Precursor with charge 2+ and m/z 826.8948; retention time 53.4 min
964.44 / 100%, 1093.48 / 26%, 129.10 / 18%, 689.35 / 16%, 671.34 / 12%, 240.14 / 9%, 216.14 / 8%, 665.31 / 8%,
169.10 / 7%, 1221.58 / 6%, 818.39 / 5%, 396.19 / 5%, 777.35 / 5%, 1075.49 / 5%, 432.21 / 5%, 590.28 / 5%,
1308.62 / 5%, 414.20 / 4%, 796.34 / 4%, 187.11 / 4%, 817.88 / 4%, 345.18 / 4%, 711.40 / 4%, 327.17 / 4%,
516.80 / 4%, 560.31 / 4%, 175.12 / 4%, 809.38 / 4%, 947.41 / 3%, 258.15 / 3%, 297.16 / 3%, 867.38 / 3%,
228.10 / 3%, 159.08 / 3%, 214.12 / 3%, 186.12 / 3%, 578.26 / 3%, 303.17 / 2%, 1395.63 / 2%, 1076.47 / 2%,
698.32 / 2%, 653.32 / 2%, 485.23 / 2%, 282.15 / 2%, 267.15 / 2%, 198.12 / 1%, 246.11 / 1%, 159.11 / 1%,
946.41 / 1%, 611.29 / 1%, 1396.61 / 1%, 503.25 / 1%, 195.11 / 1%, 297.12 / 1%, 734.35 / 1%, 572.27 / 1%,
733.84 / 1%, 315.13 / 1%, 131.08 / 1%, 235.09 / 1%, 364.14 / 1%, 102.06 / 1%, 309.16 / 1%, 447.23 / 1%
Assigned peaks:
ion	m/z
y1 +R	175.12
y4 +NSA	447.23
y5 +M	578.26
y6 +S	665.31
y7 +M	796.34
y8 +A	867.38
y9 +P	964.44
y10 +E	1093.48
y11 +K	1221.58
y11^2	611.29
y12 +S	1308.62
y13 +S	1395.63
y13^2	698.32
y14^2 +A	733.84
y15^2 +S	777.35
b2 +VS	187.11
b3 +A	258.15
b4 +S	345.18
b5 +S	432.21
b6 +K	560.31
b7 +E	689.35
y9-H2O	946.41
y9-NH3	947.41
y10-NH3	1076.47
b2-H2O	169.10
b3-H2O	240.14
b4-H2O	327.17
b5-H2O	414.20
b7-H2O	671.34
a2	159.11
parent-H2O^2	817.88
parent-NH3^2	818.39
int(SA-CO)	131.08
int(SA)	159.08
int(SK-H2O)	198.12
int(SK)	216.14
int(SAS-H2O)	228.10
int(SAS)	246.11
int(SSK)	303.17
Imm-E	102.06
y14^2+i	734.35
Candidate: VSASSKEPAMSMNSAR - 99%
PTMs: none; Intensity explained: 80%; Protein: WD repeat and HMG-box DNA-binding protein 1 (WDHD1, O75717); Organism: Homo sapiens; Measured neutral mass: 1651.775 Da; Stretches of unproven order: N13-A15

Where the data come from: The biological source of the sample is Homo sapiens. Experimental condition: material: cell line; strain: IOSE397. The digestion used trypsin. Spectra were acquired by HCD fragmentation.